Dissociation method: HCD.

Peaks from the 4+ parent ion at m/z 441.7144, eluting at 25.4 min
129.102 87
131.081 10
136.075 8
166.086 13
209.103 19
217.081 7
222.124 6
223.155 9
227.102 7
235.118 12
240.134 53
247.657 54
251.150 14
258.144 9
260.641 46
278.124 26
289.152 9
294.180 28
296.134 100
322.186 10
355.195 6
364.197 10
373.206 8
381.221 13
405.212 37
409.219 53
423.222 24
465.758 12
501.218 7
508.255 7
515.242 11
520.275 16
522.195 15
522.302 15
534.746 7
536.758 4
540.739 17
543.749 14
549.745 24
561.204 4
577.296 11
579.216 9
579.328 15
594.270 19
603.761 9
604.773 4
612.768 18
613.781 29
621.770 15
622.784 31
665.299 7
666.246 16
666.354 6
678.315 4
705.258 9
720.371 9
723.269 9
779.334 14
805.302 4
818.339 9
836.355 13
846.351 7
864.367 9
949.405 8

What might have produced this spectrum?
SAHILGSPHDGDGPEKF
Match confidence: 99%
Could also be: -

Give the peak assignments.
{"131.081": "a(2)", "166.086": "y(1)", "209.103": "internal-AH", "223.155": "internal-HI-CO", "227.102": "internal-PE", "235.118": "internal-PH", "240.134": "internal-EK-H2O", "251.150": "internal-HI", "258.144": "internal-EK", "260.641": "y(4)²⁺", "278.124": "b(3)-H2O", "289.152": "y(5)²⁺", "294.180": "y(2)", "296.134": "b(3)", "322.186": "internal-AHI", "355.195": "internal-PEK", "373.206": "b(8)-H2O²⁺", "381.221": "a(4)", "405.212": "y(3)-H2O", "409.219": "b(4)", "423.222": "y(3)", "501.218": "y(9)²⁺", "508.255": "b(10)²⁺", "520.275": "y(4)", "522.195": "internal-PHDGD", "522.302": "b(5)", "536.758": "b(11)²⁺", "540.739": "y(10)-H2O²⁺", "549.745": "y(10)²⁺", "577.296": "y(5)", "579.216": "internal-PHDGDG", "579.328": "b(6)", "594.270": "b(12)²⁺", "612.768": "y(12)-H2O²⁺", "613.781": "b(13)-H2O²⁺", "621.770": "y(12)²⁺", "622.784": "b(13)²⁺", "666.354": "b(7)", "678.315": "y(13)²⁺", "864.367": "y(8)"}

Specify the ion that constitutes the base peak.
m/z 296.134 is labelled b(3), which refers to the first 3 residues (SAH), charge 1+.

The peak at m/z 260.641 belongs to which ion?
mz=260.641; ion=y(4)²⁺; description=the last 4 residues (PEKF), charge 2+

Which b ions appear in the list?
b3, b4, b5, b6, b7, b10, b11, b12 and b13.

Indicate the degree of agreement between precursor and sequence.
Calculated m/z: 441.7141; error: +0.6 ppm.